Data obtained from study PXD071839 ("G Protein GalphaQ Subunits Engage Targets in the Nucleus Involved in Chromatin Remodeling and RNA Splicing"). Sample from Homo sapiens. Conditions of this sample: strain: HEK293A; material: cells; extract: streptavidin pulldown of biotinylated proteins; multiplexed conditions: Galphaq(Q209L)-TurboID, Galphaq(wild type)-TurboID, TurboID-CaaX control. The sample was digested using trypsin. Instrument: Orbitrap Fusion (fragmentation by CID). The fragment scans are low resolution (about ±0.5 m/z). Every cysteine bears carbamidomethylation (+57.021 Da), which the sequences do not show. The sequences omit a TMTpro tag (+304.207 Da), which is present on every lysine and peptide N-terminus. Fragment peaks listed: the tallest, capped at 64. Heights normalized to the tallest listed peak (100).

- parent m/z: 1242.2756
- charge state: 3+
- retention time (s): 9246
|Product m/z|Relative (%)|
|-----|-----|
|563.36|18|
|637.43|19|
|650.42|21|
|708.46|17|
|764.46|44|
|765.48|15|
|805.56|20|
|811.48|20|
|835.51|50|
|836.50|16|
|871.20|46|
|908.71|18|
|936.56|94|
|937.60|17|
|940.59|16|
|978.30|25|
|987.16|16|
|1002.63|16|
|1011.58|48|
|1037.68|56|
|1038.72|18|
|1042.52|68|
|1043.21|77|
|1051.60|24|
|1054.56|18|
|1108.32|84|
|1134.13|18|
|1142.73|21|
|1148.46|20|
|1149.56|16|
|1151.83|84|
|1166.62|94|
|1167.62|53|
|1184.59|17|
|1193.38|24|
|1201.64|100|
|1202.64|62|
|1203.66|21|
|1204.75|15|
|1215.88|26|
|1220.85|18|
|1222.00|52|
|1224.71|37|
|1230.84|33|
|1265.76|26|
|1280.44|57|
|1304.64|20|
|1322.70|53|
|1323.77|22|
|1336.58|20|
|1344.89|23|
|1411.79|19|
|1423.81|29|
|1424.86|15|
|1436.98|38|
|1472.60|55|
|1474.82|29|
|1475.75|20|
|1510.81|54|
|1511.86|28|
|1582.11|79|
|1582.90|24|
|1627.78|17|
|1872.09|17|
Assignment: YDDIENFPLSELMTEISTGVETTANSSTSLR, near certain
Formula: C153[13C]7H255N37[15N]2O60S
Theoretical neutral mass: 3723.7998 Da
Backbone bonds with an ion: 21 of 30
Protein match: Ral GTPase-activating protein subunit beta (RALGAPB, Q86X10)
Position in protein: 1351-1381
Measured neutral mass: 3723.805 Da
Residues the ladder does not order: Y1-I4, P8-L9, S10-E11, S27-R31
Assignments: {"y5+": 563.36, "y6+": 650.42, "y7+": 764.46, "y7+ isotope": 765.48, "b4+": 811.48, "y8+": 835.51, "y8+ isotope": 836.50, "b12++": 871.20, "y9+": 936.56, "y9+ isotope": 937.60, "b5+": 940.59, "b14++": 987.16, "y10+": 1037.68, "y10+ isotope": 1038.72, "b15-H2O++": 1042.52, "b15++": 1051.60, "b6+": 1054.56, "b16++": 1108.32, "b17-H2O++": 1142.73, "b17++": 1151.83, "y11+": 1166.62, "y11+ isotope": 1167.62, "b7-NH3+": 1184.59, "b18-H2O++": 1193.38, "b7+": 1201.64, "b7+ isotope": 1202.64, "b19++": 1230.84, "y12+": 1265.76, "b20++": 1280.44, "y13-H2O+": 1304.64, "y13+": 1322.70, "y13+ isotope": 1323.77, "y25++": 1336.58, "b21++": 1344.89, "b9+": 1411.79, "y14+": 1423.81, "y14+ isotope": 1424.86, "b23-H2O++": 1436.98, "y15+": 1510.81, "y15+ isotope": 1511.86, "b26++": 1582.11, "b11+": 1627.78, "b13+": 1872.09}